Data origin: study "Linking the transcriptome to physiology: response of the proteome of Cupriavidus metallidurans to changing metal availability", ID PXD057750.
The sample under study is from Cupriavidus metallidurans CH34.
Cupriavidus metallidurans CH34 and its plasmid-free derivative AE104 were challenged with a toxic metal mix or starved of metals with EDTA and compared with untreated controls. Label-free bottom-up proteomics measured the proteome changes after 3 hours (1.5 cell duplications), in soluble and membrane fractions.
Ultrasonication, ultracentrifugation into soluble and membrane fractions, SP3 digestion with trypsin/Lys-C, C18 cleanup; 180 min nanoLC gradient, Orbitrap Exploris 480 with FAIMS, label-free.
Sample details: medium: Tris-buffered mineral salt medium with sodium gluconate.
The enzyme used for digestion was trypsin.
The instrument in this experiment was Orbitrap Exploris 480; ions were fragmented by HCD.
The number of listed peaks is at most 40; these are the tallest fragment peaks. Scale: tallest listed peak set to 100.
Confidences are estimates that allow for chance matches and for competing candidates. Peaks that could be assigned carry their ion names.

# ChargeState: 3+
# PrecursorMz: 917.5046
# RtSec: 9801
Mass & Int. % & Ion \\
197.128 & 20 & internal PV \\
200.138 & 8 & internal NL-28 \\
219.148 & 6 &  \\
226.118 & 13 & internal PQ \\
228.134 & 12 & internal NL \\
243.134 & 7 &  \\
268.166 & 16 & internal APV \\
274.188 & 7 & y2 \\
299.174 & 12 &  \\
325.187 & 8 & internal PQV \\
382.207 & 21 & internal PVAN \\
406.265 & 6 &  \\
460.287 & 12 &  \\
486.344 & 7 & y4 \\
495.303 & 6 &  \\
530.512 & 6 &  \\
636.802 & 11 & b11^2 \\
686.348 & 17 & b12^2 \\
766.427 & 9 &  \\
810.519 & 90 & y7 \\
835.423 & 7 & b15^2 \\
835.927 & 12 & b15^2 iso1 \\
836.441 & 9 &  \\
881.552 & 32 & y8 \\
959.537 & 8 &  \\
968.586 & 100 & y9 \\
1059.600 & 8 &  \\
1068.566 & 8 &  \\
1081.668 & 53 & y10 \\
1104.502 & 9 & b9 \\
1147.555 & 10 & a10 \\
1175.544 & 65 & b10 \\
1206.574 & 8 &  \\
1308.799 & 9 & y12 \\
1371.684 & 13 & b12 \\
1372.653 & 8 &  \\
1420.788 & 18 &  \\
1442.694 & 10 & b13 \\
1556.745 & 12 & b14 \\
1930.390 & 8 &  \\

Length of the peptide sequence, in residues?
The peptide has 25 residues.

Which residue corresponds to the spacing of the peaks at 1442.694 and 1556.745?
With a residue mass of 114.043, asparagine (N) matches the gap of 114.051.

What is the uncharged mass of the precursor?
Neutral mass = 3 × (m/z − 1.00728) = 2749.492 Da.

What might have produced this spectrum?
TSWDPVRDFAPVANLLSAPQVLVVR
Confidence: very strong
Also possible: none